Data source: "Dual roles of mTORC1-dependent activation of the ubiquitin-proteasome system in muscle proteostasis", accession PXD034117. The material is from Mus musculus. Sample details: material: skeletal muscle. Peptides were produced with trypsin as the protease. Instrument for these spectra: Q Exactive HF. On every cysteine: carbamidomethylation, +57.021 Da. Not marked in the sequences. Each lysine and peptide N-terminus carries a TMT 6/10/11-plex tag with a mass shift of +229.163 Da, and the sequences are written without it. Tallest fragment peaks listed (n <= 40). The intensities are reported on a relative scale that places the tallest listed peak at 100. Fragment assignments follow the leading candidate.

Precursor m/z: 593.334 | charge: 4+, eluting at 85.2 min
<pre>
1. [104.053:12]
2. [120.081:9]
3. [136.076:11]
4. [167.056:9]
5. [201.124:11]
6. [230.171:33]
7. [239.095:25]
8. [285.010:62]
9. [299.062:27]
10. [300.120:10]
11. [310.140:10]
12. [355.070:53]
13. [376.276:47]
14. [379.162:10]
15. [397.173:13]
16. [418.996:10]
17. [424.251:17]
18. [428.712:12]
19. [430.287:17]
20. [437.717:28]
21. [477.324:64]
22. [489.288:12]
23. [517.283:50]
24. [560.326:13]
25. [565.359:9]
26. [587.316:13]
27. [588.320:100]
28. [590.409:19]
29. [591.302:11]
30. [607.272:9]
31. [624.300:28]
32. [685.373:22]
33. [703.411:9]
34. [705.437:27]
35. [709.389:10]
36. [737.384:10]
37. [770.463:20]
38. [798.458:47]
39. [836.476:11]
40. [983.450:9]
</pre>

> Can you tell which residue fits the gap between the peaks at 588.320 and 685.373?
The match is proline (P): gap 97.053, residue mass 97.053.

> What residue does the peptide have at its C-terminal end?
K, that is, lysine.

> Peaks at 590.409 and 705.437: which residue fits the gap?
Measured gap 115.028 versus residue mass 115.027: a match to aspartate (D).

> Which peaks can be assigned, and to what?
376.276 → y1 +K
477.324 → y2 +T
590.409 → y3 +I
705.437 → y4 +D
836.476 → y5 +M
517.283 → b3 +ASE
588.320 → b4 +A
685.373 → b5 +P
798.458 → b6 +L
489.288 → a3
560.326 → a4
770.463 → a6
201.124 → int. SL
300.120 → int. PDS
310.140 → int. PPD
397.173 → int. PPDS
624.300 → int. PPDSLN
104.053 → imm. M
230.171 → cleaved tag

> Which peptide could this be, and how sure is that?
ASEAPLPPDSLNIMDITK (confidence 0.99)

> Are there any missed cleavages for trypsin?
None.

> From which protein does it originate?
Titin (Ttn, A2ASS6), residues 22750 to 22767.